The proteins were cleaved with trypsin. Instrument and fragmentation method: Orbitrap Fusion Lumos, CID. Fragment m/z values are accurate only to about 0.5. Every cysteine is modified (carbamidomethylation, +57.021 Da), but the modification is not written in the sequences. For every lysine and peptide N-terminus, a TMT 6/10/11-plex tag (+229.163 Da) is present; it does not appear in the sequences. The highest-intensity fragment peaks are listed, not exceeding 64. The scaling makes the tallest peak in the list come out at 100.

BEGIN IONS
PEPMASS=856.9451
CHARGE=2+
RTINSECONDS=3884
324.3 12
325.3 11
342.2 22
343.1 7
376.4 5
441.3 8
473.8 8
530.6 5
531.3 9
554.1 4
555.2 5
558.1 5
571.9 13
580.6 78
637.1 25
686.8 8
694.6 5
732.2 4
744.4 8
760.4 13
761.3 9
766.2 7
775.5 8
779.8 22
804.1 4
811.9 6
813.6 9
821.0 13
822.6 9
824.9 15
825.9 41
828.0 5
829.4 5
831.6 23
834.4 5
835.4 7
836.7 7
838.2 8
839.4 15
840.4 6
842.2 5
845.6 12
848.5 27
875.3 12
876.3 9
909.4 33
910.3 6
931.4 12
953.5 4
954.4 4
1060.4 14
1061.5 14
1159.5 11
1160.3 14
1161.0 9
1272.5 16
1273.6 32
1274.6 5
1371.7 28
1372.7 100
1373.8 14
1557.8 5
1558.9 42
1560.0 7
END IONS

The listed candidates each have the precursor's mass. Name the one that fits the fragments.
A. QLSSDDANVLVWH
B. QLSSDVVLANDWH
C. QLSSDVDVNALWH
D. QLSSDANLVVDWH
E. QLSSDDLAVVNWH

Candidate A. Count the b and y ions that match: 13 for A, 6 for B, 6 for C, 8 for D and 9 for E.

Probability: 99%
Fragment ions: 342.2 is y2, 441.3 is y3, 554.1 is y4, 953.5 is y8, 760.4 is b5, 875.3 is b6, 1060.4 is b8, 1159.5 is b9, 1272.5 is b10, 1371.7 is b11, 1557.8 is b12